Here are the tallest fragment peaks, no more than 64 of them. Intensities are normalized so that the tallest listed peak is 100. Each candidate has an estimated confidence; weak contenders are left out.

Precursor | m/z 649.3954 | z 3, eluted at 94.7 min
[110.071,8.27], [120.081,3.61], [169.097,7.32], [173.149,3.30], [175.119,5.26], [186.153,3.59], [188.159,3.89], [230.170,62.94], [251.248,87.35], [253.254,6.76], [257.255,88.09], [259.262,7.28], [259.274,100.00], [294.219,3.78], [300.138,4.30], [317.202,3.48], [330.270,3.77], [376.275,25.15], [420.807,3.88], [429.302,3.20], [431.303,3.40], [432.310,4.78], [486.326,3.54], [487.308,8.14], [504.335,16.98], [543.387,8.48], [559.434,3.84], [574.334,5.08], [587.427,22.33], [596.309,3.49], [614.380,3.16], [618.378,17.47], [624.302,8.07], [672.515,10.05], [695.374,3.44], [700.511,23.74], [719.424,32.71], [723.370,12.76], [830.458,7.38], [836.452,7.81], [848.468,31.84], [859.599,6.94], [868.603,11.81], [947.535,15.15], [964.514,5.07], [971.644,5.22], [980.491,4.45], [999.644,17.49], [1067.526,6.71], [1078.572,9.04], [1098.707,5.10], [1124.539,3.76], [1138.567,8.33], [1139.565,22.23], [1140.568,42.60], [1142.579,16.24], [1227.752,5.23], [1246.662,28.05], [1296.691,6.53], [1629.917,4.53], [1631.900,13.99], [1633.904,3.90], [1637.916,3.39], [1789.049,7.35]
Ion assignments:
| m/z | ion |
|---|---|
| 230.170 | tag ion |
| 719.424 | y4 |
| 848.468 | y5 |
| 1246.662 | y9 |
| 376.275 | y1 |
| 700.511 | b2 |
| 587.427 | b1 |
| 999.644 | b5 |
| 618.378 | y3 |
| 504.335 | y2 |
| 947.535 | y6 |
| 868.603 | b4 |
| 672.515 | a2 |
| 1078.572 | y7 |
| 487.308 | y2-NH3 |
| 830.458 | y5-H2O |
| 1227.752 | b7 |
| 971.644 | a5 |
| 1098.707 | b6 |
| 300.138 | int(PAM) |
| 559.434 | a1 |
| 294.219 | b1++ |
| 486.326 | y2-H2O |
| 614.380 | b7++ |
Sequence: (tmt)-K(tmt)IPAMVETNQK(tmt)
ID confidence: very strong, 99%
Molecular formula: C78[13C]12H155N18[15N]3O23S | Error: +0.2 ppm | Bonds covered: 9 of 10 | Organism: Mytilus galloprovincialis | Observed mass: 1945.164 Da | Order not fixed by the main ion series: P3-A4

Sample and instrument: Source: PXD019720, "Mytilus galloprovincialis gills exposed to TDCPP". Source organism: Mytilus galloprovincialis. Mediterranean mussels were exposed for 7 and 28 days to seawater (control), an acetone solvent control, or 10 µg/L of the flame retardant TDCPP, and their gill proteomes were compared. Gill protein pools from the six treatments were labelled with TMT 6-plex, with one pool per treatment in each of three multiplexed experiments. Each experiment was split into eight high-pH reversed-phase fractions. Experimental condition: run type: fraction series; material: gills; mixed conditions: control, solvent control (acetone) and TDCPP 10 µg/L at 7 and 28 days; extract: high pH reversed-phase peptide fraction; fraction: fraction 7. Proteins were subjected to digestion with trypsin. Spectrometer: LTQ Orbitrap Elite.